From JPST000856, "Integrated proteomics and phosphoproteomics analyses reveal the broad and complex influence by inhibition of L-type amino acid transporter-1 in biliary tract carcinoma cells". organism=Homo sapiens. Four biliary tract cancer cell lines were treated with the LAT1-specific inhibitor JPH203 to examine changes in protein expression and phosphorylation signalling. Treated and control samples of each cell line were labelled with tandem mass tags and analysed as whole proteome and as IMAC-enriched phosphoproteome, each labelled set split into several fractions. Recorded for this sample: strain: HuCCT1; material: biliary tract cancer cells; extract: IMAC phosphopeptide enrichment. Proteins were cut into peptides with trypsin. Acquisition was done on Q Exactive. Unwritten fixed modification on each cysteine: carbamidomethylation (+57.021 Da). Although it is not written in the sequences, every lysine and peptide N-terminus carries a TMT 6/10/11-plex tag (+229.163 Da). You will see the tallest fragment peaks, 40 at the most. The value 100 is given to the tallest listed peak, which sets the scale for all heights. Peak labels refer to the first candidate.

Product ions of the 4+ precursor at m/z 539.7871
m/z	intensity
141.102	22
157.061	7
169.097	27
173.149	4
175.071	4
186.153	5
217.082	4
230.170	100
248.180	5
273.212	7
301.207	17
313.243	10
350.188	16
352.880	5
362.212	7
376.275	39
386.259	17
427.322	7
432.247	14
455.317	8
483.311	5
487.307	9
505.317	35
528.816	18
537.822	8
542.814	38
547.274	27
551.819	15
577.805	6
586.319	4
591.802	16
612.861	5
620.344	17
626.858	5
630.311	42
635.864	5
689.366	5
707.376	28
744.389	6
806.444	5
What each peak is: {"y(1) +K": 376.275, "y(2) +E": 505.317, "y(3) +D": 620.344, "y(4) +S": 707.376, "y(5) +V": 806.444, "b(1) +A": 301.207, "b(2) +M": 432.247, "b(3) +D": 547.274, "b(6)++ +T[Phospho]PK": 591.802, "y(2)-H2O": 487.307, "y(4)-H2O": 689.366, "b(4)-H3PO4": 630.311, "b(6)-H3PO4++": 542.814, "b(8)-H3PO4++": 626.858, "a(1)": 273.212, "internal PA-CO": 141.102, "internal PA": 169.097, "internal PK-CO": 427.322, "internal PK": 455.317, "intact tag": 230.170}
Candidate: AMDT[Phospho]PKPAVSDEK
P(correct): 99%
Also possible: none
Formula: C82[13C]12H158N18[15N]3O31PS | Precursor mass error: -0.5 ppm | Share of listed intensity explained: 75% | Bond coverage: 9 of 12 | Source protein: Proliferation marker protein Ki-67 (MKI67, P46013) | Species: Homo sapiens | Measured neutral mass: 2155.119 Da